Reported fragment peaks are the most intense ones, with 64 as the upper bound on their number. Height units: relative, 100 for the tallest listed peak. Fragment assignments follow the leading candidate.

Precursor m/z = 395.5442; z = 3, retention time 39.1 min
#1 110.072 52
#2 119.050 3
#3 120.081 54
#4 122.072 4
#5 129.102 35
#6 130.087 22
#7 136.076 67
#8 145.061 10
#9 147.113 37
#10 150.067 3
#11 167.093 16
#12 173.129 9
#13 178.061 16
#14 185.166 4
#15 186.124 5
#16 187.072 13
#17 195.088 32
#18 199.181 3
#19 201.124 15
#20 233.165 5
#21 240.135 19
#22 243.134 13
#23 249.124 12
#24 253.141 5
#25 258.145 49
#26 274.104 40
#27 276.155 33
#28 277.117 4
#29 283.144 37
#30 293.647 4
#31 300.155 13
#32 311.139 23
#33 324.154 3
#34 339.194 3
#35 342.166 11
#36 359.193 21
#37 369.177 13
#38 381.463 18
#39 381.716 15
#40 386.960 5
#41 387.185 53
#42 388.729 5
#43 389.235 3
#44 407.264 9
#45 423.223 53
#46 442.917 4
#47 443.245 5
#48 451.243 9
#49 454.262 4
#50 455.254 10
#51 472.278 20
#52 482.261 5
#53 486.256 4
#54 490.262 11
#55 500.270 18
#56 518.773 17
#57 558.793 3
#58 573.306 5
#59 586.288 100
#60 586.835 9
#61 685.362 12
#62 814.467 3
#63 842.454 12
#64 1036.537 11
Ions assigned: y1+ 147.11, y2+ 276.16, y3+ 423.22, y4+ 586.29, y4++ 293.65, y5+ 685.36, b2+ 201.12, b3+ 258.15, b4+ 387.19, b5+ 500.27, y1-H2O+ 129.10, y1-NH3+ 130.09, b3-H2O+ 240.14, b4-H2O+ 369.18, b5-H2O+ 482.26, a2+ 173.13, a4+ 359.19, a5+ 472.28, int(SG) 145.06, int(GE) 187.07, int(EL) 243.13, int(FE-CO) 249.12, int(SGE) 274.10, int(FE) 277.12, int(YF-CO) 283.14, int(GEL) 300.16, int(YF) 311.14, Imm-F 120.08, Imm-Y 136.08
Peptide candidates:
  LSGELVYFEK (prob. 99%)
Modifications: none; Calculated mass: 1183.6125 Da; Error: -1.4 ppm; Cleavages seen: 8 of 9; Neutral mass: 1183.611 Da

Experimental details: The sample comes from Homo sapiens. Digest: trypsin. Fragmentation mode: HCD.